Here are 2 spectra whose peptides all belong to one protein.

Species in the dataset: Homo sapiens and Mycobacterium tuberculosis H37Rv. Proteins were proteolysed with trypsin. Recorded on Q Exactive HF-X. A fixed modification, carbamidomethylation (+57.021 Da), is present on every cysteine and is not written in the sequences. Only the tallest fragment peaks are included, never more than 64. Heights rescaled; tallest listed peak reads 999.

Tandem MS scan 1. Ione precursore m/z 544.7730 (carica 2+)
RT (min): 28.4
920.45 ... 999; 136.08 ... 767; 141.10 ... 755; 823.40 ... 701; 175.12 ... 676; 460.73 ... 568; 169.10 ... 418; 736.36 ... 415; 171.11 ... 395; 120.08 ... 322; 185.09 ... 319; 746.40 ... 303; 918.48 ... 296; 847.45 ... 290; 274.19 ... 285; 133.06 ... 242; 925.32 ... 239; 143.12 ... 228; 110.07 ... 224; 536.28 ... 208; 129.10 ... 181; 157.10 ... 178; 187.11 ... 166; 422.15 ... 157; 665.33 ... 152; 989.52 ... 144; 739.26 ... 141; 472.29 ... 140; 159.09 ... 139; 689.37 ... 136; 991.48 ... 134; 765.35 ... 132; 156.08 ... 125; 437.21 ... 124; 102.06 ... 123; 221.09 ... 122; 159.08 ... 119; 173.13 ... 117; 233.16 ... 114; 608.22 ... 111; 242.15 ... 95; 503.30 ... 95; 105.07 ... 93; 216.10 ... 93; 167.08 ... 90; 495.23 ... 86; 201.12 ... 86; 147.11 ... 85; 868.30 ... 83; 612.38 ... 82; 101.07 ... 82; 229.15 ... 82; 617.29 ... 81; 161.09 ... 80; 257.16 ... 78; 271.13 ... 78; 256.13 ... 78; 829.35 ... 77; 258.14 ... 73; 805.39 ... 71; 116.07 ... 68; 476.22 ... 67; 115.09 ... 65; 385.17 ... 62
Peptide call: PAPSAEVFDR
Reliability: confident, 99%
Ion assignments: {"920.45": "y8", "141.10": "a2", "823.40": "y7", "175.12": "y1", "460.73": "y8++", "169.10": "b2", "736.36": "y6", "120.08": "F immonium", "185.09": "int(PS)", "536.28": "y4", "157.10": "int(PS-CO)", "665.33": "y5", "991.48": "y9", "437.21": "y3", "102.06": "E immonium", "159.08": "int(SA)", "167.08": "int(PS-H2O)", "256.13": "int(APS)", "805.39": "y7-H2O", "385.17": "int(PSAE)"}
Probable second peptide in the scan: VAATGWQVTR (2+), giving b2 171.11, b3 242.15, y4 503.30, y5 689.37, y6 746.40, y7 847.45, y8 918.48, y9 989.52

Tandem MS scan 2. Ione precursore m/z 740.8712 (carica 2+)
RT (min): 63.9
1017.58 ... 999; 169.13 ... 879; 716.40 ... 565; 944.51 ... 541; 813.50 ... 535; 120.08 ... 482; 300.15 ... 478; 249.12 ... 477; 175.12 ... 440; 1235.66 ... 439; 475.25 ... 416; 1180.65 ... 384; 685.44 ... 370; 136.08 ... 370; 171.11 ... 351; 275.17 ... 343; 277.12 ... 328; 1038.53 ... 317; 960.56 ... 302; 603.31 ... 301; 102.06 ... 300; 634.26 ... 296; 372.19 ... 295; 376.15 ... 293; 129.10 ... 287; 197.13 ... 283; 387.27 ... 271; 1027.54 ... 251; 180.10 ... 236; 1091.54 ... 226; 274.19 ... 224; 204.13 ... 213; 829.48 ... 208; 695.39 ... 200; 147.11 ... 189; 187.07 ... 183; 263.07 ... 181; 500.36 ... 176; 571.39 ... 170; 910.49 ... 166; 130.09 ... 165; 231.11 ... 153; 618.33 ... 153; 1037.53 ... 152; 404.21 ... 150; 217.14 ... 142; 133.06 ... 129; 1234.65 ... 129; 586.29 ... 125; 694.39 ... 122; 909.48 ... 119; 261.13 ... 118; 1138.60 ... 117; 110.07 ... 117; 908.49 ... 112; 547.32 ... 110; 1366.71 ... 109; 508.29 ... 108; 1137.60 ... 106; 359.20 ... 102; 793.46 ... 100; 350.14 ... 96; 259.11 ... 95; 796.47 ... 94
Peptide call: EFLM[+15.9949]DLLQAEAGK
Reliability: confident, 99%
Ion assignments: {"716.40": "y7", "944.51": "y9", "120.08": "F immonium", "249.12": "a2", "475.25": "y5", "275.17": "y3", "277.12": "b2", "603.31": "y6", "102.06": "a1", "634.26": "b5-H2O", "372.19": "b3-H2O", "376.15": "int(LM[+15.9949]D)", "129.10": "y1-H2O", "1027.54": "y10-CH4SO", "1091.54": "y10", "204.13": "y2", "829.48": "y8", "147.11": "y1", "130.09": "y1-NH3", "404.21": "y4", "586.29": "y6-NH3", "259.11": "b2-H2O"}
Probable second peptide in the scan: LGEYGFQNALIVR (2+), giving b2 171.11, y1 175.12, y2 274.19, b3 300.15, y3 387.27, y4 500.36, y5 571.39, y6 685.44, y7 813.50, y8 960.56, y9 1017.58, y10 1180.65, y12 1366.71

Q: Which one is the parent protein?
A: Putative succinate-semialdehyde dehydrogenase [NADP(+)] 2 (gabD2, P9WNX7, Mycobacterium tuberculosis).

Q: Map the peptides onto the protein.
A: PAPSAEVFDR (2-11), EFLMDLLQAEAGK (87-99).

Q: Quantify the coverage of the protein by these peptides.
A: Of 518 residues, they cover 23 (4%).